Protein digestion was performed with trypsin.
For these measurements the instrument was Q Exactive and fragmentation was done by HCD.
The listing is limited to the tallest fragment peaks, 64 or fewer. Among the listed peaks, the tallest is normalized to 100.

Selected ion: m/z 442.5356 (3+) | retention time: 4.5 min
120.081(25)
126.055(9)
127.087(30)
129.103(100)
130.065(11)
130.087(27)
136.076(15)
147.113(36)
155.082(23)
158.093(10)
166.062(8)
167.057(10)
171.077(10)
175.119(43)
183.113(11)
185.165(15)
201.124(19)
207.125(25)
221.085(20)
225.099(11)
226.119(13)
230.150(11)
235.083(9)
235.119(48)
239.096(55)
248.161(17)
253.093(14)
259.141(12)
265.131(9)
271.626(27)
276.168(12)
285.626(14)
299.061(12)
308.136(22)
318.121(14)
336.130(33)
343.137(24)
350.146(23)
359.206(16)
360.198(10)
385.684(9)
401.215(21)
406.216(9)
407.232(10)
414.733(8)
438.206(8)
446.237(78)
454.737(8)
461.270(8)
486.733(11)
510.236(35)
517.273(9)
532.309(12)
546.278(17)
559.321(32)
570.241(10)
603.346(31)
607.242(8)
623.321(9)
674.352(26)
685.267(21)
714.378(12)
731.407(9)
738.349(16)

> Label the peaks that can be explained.
158.093: y1-NH3 | 175.119: y1 | 259.141: y2-NH3 | 276.168: y2 | 285.626: b5-H2O++ | 336.130: b3-H2O | 343.137: b6-H2O++ | 350.146: PHD internal | 359.206: y3-CH4SO | 438.206: y7++ | 446.237: y4-CH4SO | 454.737: y8-CH4SO++ | 486.733: y8++ | 510.236: y4 | 559.321: y5-CH4SO | 570.241: b5-H2O | 623.321: y5 | 674.352: y6-CH4SO | 685.267: b6-H2O | 738.349: y6

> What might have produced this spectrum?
{"ESHPHDISM[Oxidation]TR": "99%"}

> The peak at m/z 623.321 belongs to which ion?
The peak at m/z 623.321 is the ion y5, which here means the last 5 residues (ISMTR), charge 1+.

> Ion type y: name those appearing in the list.
y1, y2, y4, y5, y6, y7 and y8.

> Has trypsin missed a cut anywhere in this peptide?
It has none.